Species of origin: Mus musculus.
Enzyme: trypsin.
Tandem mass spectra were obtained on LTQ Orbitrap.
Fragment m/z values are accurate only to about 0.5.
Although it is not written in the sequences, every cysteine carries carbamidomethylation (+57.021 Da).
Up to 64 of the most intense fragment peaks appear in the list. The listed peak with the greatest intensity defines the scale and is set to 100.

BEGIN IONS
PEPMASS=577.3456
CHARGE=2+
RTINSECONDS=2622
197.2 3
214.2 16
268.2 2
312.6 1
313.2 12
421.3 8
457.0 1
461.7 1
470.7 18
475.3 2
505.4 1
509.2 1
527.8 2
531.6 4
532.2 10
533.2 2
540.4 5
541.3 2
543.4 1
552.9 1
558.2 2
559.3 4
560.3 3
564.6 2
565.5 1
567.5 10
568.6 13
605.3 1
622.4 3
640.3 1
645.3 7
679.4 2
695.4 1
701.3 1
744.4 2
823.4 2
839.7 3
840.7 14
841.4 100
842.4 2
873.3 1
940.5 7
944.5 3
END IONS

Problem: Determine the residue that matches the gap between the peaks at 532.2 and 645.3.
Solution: Gap of 113.1 observed, consistent with residue mass 113.1 for leucine or isoleucine (L/I).

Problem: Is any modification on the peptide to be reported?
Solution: Yes, this peptide has a heavy SILAC label on K12.

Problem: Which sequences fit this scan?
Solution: VNVPVIGGHAGK(+6)
Assignment confidence: 99%
Alternative assignments: none

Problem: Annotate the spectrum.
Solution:
  532.2 y6
  645.3 y7
  744.4 y8
  841.4 y9
  421.3 y9^2
  940.5 y10
  470.7 y10^2
  214.2 b2
  313.2 b3
  622.4 b6
  679.4 b7
  944.5 b10
  823.4 y9-18
  568.6 parent-18^2
  533.2 y6+i
  842.4 y9+i

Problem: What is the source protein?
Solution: Malate dehydrogenase, mitochondrial (Mdh2, P08249), residues 192 to 203.